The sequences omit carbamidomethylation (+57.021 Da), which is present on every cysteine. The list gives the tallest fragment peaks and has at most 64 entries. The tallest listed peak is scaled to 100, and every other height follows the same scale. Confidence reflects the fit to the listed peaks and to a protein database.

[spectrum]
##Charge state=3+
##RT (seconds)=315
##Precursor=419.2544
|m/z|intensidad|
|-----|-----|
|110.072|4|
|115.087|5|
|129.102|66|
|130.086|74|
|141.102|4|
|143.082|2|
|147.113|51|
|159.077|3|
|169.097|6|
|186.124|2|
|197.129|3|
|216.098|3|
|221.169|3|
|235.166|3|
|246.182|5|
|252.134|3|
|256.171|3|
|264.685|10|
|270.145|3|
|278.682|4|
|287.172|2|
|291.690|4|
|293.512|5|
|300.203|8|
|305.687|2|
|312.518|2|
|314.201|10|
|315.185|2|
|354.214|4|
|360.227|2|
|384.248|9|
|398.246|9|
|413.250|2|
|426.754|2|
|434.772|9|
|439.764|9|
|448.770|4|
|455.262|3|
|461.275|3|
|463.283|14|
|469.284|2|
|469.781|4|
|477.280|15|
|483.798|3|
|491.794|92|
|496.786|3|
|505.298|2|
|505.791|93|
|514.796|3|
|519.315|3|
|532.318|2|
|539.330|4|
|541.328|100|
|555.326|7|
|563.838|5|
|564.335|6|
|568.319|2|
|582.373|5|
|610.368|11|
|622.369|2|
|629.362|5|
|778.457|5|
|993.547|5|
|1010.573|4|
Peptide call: AARK(me3)SAPATGGVK
Chance of being right: 85%
PTMs: trimethylation on K4
Backbone bonds with an ion: 9 of 12
Observed mass: 1254.741 Da
Order not shown by the fragments: R3-K4, P7-A8
Ion assignments: 505.79 (b11++); 130.09 (y1-NH3+); 129.10 (y1-H2O+); 147.11 (y1+); 477.28 (b10++); 610.37 (b6-NH3+); 314.20 (b6++); 398.25 (b8++); 439.76 (b9-H2O++); 555.33 (b12++); 169.10 (int(AP)); 115.09 (a2+); 778.46 (b8-NH3+); 993.55 (b11-NH3+); 629.36 (y7+); 246.18 (y2+); 141.10 (int(AP-CO)); 1010.57 (b11+); 448.77 (b9++); 354.21 (b7-NH3++); 278.68 (b5++); 539.33 (b5-NH3+); 270.15 (int(PAT)); 235.17 (b4++); 216.10 (int(TGG)); 496.79 (b11-H2O++); 461.28 (y5+); 252.13 (int(PAT-H2O)); 159.08 (int(SA)); 413.25 (precursor-H2O+++); 305.69 (b6-NH3++); 360.23 (y4+); 143.08 (b2+); 315.19 (y7++)

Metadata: Organism of origin: Mus musculus. Sample details: fraction: SAX fraction pH 11. Enzyme: trypsin. Spectra were acquired by HCD fragmentation.